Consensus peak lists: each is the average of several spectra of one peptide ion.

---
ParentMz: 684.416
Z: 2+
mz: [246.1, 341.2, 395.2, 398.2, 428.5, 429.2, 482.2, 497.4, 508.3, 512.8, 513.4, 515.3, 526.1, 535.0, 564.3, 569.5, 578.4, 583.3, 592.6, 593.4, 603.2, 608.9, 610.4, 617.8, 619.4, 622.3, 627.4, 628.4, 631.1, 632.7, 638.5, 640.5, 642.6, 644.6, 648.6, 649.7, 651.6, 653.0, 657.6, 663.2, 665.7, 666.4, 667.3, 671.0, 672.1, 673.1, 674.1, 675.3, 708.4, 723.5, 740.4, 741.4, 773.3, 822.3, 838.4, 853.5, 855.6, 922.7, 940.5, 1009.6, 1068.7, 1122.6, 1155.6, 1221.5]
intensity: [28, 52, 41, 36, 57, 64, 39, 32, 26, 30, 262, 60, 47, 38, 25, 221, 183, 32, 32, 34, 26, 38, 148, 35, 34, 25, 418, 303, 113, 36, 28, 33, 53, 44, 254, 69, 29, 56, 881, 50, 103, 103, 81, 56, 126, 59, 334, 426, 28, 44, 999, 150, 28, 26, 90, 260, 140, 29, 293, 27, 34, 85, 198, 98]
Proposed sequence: IVSQSIINPGLVK, 99%
Bond coverage: 9 of 12
From protein: Uncharacterized WD repeat-containing protein C824.04 (SPAC824.04, Q9UT39)
Location: 302-314
Organism: Schizosaccharomyces pombe
Order not shown by the fragments: I1-V2, P9-G10, V12-K13
Annotation: 246.1 -> y2; 341.2 -> y3-H2O; 398.2 -> y4-H2O; 513.4 -> y5; 515.3 -> b5; 569.5 -> y11-H2O++; 578.4 -> y11++; 610.4 -> b6-H2O or y6-NH3; 627.4 -> y6; 675.3 -> parent-H2O++; 740.4 -> y7; 838.4 -> b8-NH3; 853.5 -> y8; 855.6 -> b8; 940.5 -> y9; 1009.6 -> b10; 1068.7 -> y10; 1122.6 -> b11; 1155.6 -> y11

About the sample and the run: Taxon: Schizosaccharomyces pombe. Peptide fragmentation: CID. Fragments were measured at unit resolution, so match them within 0.5 m/z.